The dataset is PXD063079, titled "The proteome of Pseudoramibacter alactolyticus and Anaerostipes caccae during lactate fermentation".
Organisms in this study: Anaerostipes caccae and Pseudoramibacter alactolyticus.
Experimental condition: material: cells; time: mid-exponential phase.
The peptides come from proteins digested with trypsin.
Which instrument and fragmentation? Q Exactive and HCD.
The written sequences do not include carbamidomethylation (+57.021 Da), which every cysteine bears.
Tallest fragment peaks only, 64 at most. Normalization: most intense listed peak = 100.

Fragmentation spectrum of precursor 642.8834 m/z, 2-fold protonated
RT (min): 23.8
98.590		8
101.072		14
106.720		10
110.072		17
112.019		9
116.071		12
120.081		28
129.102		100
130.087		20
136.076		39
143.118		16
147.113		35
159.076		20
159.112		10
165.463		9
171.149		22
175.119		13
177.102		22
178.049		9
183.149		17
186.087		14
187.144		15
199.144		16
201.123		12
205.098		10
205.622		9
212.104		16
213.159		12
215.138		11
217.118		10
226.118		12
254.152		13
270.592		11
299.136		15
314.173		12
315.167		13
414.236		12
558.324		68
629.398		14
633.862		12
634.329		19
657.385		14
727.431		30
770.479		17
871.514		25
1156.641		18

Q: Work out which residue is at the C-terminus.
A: Lysine, K.

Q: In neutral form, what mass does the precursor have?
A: Using (m/z − 1.00728) × 2, the mass is 1283.752 Da.

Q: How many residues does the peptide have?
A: Number of residues: 12.

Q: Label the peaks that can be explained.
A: 147.11 [y1+ +K] | 558.32 [y5+] | 657.39 [y6+ +V] | 770.48 [y7+ +L] | 871.51 [y8+ +T] | 1156.64 [y11+ +GEV] | 315.17 [b3+ +KGE] | 414.24 [b4+ +V] | 727.43 [b7+ +TLV] | 129.10 [y1-H2O+] | 130.09 [y1-NH3+] | 633.86 [prec-H2O++] | 299.14 [int PNS]

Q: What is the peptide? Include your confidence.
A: KGEVTLVPNSLK
Estimated confidence: almost certain, 99%
Competing matches: none close

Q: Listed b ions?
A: b3, b4 and b7.

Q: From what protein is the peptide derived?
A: CRISPR-associated protein, CT1132 family (ANACAC_00044, B0M917, Anaerostipes caccae), residues 69 to 80.

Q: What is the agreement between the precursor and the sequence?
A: The mass error is +5.7 ppm, as the calculated m/z is 642.8797.

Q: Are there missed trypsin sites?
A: Uncut after K1; total 1.